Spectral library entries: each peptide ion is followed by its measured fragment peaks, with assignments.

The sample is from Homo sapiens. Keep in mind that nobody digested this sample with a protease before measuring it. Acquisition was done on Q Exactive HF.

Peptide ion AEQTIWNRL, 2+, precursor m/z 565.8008
(101.071 75) Q immonium / (102.055 24) E immonium / (110.072 24) / (120.081 69) / (129.103 180)
(132.102 25) y1 / (136.076 72) / (143.118 31) / (155.082 26) / (159.092 29) W immonium
(173.093 173) a2 / (173.129 20) / (178.154 55) / (182.082 21) / (201.088 196) b2
(212.104 40) / (215.140 21) int(TI) / (226.156 33) / (240.099 19) int(EQ-H2O) / (243.135 36)
(258.109 24) int(EQ) / (280.167 18) / (288.204 39) y2 / (308.161 21) / (325.188 20)
(329.147 93) b3 / (341.147 22) / (371.229 24) / (385.173 24) / (401.240 22)
(402.247 175) y3 / (412.184 153) b4-H2O / (420.146 42) / (430.194 120) b4 / (447.752 43)
(459.221 45) / (497.274 19) / (525.268 96) b5-H2O / (543.279 20) b5 / (571.300 23) y4-NH3
(588.327 1000) y4 / (609.153 26) / (613.994 20) / (630.338 30) / (631.892 19)
(683.590 32) / (701.412 448) y5 / (743.422 46) / (757.475 37) / (776.374 29)
(802.460 749) y6 / (872.464 36) / (889.459 30) / (895.480 55) / (912.507 448) y7-H2O
(913.493 143) y7-NH3 / (930.519 555) y7 / (1028.557 27) / (1041.549 23) y8-H2O / (1095.562 40)
(1112.587 104) / (1129.587 199) / (1130.336 101) / (1130.673 125)
Confidence: 99%

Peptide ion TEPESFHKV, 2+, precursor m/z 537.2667
(118.087 30) y1 / (129.103 299) / (178.151 21) / (200.140 17) / (201.124 40)
(203.103 131) a2 / (219.135 108) / (226.156 33) / (227.103 17) / (228.135 45)
(229.119 49) / (231.098 102) b2 / (240.135 66) / (246.145 39) / (246.182 17) y2
(249.091 38) / (258.145 19) / (348.160 37) / (374.241 25) / (421.210 41)
(449.208 31) / (528.251 32) / (589.263 23) / (598.264 37) int(PESFH) / (606.290 71)
(617.343 43) y5 / (682.362 18) / (689.328 104) / (698.386 24) / (699.389 81)
(707.339 92) / (726.360 129) int(PESFHK) / (744.370 33) / (746.386 40) y6 / (790.376 51)
(797.353 25) / (808.386 41) / (815.483 19) / (825.428 23) y7-H2O / (826.480 28)
(827.484 143) / (836.365 60) / (843.439 1000) y7 / (844.510 17) / (854.374 145)
(920.505 19) / (937.411 67) / (937.530 73) / (938.518 18) / (944.526 40)
(945.566 35) / (954.469 34) y8-H2O / (955.421 74) / (955.543 112) / (972.465 23)
(973.551 65) / (990.491 117) / (1008.486 44) / (1037.465 29) / (1054.490 139)
(1055.594 85) / (1072.622 625) / (1073.529 51) parent / (1073.661 246)
Confidence: 99%

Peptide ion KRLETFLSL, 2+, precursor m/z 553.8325
(120.081 89) F immonium / (129.103 81) / (132.102 84) y1 / (136.040 16) / (136.076 38)
(154.050 26) / (171.077 16) / (173.129 59) / (178.154 44) / (201.124 96) y2-H2O
(219.135 377) y2 / (221.129 19) int(TF-CO) / (233.166 20) / (235.075 66) / (249.124 25) int(TF)
(332.219 20) y3 / (383.154 19) / (421.767 21) / (481.143 16) / (507.221 16)
(522.235 26) / (527.332 36) b4 / (538.207 17) / (586.801 16) / (610.369 27) b5-H2O
(619.710 16) / (625.744 20) / (627.327 80) / (628.379 49) b5 / (640.415 17)
(712.420 17) / (715.413 45) / (731.422 20) / (741.392 26) / (741.464 77)
(742.300 21) / (742.355 43) / (747.454 171) a6 / (757.439 65) b6-H2O / (758.422 38) b6-NH3
(771.451 18) / (775.448 459) b6 / (827.447 54) / (828.492 16) / (834.486 62)
(843.508 15) / (844.469 74) / (860.538 625) a7 / (862.480 188) / (864.073 16)
(870.523 68) b7-H2O / (871.509 20) b7-NH3 / (873.395 95) / (888.533 1000) b7 / (947.570 92) a8
(957.555 170) b8-H2O / (974.482 17) / (975.565 337) b8 / (993.573 76) / (1023.570 30)
(1041.578 41) / (1060.653 22) / (1088.649 146) / (1106.659 599) parent
Confidence: 99%

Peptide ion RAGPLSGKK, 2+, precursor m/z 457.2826
(122.082 18) / (129.103 148) y1-H2O / (130.087 24) y1-NH3 / (134.082 30) / (147.113 45) y1
(173.129 12) / (186.124 24) / (201.088 14) / (228.099 29) / (391.209 13)
(448.047 20) / (448.248 22) / (448.448 17) / (449.272 12) / (467.310 13) a5
(495.305 31) b5 / (582.338 35) b6 / (611.364 18) a7 / (639.359 82) b7 / (656.386 26)
(750.428 15) b8-NH3 / (767.455 136) b8 / (785.466 53) / (829.455 27) / (854.512 18)
(877.539 13) / (895.550 53) / (913.560 1000) parent / (982.630 15) / (1074.558 22)
(1096.078 16) / (1111.673 12) / (1153.600 21) / (1171.610 83) / (1198.704 10)
(1255.727 18)
Confidence: 99%

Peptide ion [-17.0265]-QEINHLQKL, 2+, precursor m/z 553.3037
(101.071 19) Q immonium / (110.072 19) H immonium / (120.081 19) / (129.103 335) / (132.102 29) y1
(147.113 14) / (157.134 27) / (173.129 57) / (178.153 30) / (185.129 14)
(201.124 27) / (212.637 19) / (213.088 16) a2 / (226.156 15) / (229.119 17)
(240.135 49) / (241.082 24) b2 / (246.182 18) / (260.197 119) y2 / (268.141 15)
(339.178 15) / (340.151 18) / (354.167 15) b3 / (356.205 15) / (370.246 15) y3-H2O
(371.230 23) y3-NH3 / (388.257 26) y3 / (452.262 27) / (501.341 52) y4 / (544.299 49) parent-H2O++
(563.965 15) / (568.437 15) / (577.274 70) a5 / (602.102 16) / (604.321 35)
(605.269 144) b5 / (610.332 28) / (613.376 20) / (636.373 25) / (638.400 52) y5
(690.359 27) a6 / (718.354 147) b6 / (735.380 44) / (752.443 125) y6 / (765.416 53)
(771.449 65) / (818.418 22) a7 / (829.385 33) b7-NH3 / (846.412 357) b7 / (863.440 17)
(865.527 25) y7 / (870.516 40) / (920.469 35) / (957.483 31) b8-NH3 / (974.507 65) b8
(992.517 162) / (1005.491 18) / (1059.597 21) / (1088.577 225) / (1104.558 166)
(1105.602 1000) parent / (1194.734 37) / (1210.663 16) / (1616.927 18)
Confidence: 99%